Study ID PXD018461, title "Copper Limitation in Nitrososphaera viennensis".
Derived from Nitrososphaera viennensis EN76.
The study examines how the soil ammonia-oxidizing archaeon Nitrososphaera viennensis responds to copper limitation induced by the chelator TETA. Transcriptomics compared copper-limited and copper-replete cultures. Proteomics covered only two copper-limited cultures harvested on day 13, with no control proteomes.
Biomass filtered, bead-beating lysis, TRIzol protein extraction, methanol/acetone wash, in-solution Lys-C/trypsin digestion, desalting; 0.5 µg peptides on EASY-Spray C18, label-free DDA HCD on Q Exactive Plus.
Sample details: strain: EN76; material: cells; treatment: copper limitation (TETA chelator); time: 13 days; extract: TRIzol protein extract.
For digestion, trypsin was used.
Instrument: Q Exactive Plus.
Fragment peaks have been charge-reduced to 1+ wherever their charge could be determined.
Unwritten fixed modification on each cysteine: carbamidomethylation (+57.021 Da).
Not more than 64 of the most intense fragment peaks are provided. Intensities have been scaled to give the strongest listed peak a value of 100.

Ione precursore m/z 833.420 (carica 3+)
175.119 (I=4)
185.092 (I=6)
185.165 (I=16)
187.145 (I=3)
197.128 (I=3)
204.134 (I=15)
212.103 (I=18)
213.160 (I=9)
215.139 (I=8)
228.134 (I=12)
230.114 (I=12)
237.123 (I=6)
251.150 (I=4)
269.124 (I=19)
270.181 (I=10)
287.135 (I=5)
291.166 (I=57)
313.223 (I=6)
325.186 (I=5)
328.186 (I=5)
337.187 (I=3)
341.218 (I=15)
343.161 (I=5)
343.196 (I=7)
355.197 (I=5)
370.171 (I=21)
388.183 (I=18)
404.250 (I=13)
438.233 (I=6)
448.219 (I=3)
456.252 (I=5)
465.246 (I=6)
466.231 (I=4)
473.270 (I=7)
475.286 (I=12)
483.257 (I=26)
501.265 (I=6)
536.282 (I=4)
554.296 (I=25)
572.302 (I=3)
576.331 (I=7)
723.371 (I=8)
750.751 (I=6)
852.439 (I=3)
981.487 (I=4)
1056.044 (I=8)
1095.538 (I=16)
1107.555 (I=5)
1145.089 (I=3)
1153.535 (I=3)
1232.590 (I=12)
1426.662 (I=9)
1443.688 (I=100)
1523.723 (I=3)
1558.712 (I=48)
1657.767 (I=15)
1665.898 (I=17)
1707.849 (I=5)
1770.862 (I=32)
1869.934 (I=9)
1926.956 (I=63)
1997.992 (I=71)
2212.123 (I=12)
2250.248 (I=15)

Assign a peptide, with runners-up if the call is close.
GTQTLAGVLVDPNHNEEFTAISGK
Est. probability: 0.99

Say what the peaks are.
[(185.165, "internal VL-CO"), (187.145, "internal TL-CO"), (197.128, "internal TL-H2O"), (204.134, "y2"), (212.103, "internal PN"), (213.160, "internal VL"), (215.139, "internal TL"), (228.134, "internal AGV"), (230.114, "internal TQ"), (269.124, "b3-H2O"), (270.181, "internal GVL"), (287.135, "b3"), (291.166, "y3"), (325.186, "internal QTL-H2O"), (328.186, "internal LVD"), (341.218, "internal LAGV"), (343.196, "internal QTL"), (370.171, "b4-H2O"), (388.183, "b4"), (404.250, "y4"), (473.270, "a5"), (475.286, "y5"), (483.257, "b5-H2O"), (501.265, "b5"), (554.296, "b6-H2O"), (572.302, "b6"), (576.331, "y6"), (852.439, "y8"), (981.487, "y9"), (1056.044, "y20++"), (1095.538, "y10"), (1232.590, "y11"), (1426.662, "y13-NH3"), (1443.688, "y13"), (1558.712, "y14"), (1657.767, "y15"), (1770.862, "y16"), (1869.934, "y17"), (1926.956, "y18"), (1997.992, "y19"), (2212.123, "y21")]

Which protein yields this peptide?
Putative Inositol-1-monophosphatase (NVIE_025260, A0A060HTL3), residues 115 to 138.

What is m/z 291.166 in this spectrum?
The peak at m/z 291.166 is y3: the last 3 residues (SGK), charge 1+.

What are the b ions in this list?
b3, b4, b5 and b6.